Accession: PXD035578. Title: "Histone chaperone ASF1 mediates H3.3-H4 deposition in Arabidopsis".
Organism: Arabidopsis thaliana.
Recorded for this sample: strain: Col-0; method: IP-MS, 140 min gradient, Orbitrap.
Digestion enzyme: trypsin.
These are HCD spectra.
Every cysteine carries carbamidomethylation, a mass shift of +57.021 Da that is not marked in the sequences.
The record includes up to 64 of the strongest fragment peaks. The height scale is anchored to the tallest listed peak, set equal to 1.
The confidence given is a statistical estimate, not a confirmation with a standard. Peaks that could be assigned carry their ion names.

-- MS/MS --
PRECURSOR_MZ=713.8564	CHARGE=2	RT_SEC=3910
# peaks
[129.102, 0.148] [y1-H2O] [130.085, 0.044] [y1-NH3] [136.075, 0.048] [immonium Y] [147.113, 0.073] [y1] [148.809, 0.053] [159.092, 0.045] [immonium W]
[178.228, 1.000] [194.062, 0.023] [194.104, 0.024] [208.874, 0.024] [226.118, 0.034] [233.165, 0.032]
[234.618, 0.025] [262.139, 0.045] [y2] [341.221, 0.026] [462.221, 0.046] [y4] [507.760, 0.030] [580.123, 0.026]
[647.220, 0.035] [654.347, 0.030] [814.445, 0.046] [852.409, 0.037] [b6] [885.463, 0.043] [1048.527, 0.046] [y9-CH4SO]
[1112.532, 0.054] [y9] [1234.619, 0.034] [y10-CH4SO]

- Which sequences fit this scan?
  KWYM[Oxidation]NILEADK (prob. 99%)

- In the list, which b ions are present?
  b6.

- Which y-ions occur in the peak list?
  y1, y2, y4 and y9.